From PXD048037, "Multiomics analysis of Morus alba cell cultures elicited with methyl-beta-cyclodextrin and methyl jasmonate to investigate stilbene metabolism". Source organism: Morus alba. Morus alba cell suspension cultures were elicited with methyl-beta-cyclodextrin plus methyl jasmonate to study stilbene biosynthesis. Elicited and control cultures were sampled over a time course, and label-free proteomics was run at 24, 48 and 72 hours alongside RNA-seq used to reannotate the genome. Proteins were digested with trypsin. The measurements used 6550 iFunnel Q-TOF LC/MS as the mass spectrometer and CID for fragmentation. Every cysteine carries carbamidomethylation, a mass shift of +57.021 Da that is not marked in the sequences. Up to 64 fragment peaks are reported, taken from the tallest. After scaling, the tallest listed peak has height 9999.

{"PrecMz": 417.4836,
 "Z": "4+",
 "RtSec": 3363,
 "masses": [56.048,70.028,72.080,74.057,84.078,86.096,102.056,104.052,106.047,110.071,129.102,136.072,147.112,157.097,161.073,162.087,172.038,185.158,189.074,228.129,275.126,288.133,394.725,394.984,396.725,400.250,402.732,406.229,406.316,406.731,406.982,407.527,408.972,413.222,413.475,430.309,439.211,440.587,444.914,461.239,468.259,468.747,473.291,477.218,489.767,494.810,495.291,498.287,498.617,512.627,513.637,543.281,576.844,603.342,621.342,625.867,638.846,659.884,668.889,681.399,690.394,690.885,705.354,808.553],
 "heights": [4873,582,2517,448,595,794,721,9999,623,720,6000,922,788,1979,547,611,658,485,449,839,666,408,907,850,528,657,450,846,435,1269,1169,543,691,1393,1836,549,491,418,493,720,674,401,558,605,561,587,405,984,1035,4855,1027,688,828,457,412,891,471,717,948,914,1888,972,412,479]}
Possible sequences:
1) MGVEVYHHLK[Carbamyl]AVIK (75%)
2) other (25%)
Observed mass: 1665.905 Da
Ions assigned:
147.11  y1
430.31  y4
494.81  y8(2+)
625.87  y10(2+)
690.39  y11(2+)
512.63  y13(3+)
288.13  b3
477.22  b8(2+)
129.10  y1-H2O
681.40  y11-H2O(2+)
161.07  a2
413.22  precursor-NH3(4+)
72.08  V immonium
86.10  L/I immonium
102.06  E immonium
104.05  M immonium
110.07  H immonium
413.48  precursor-NH3(4+) M+1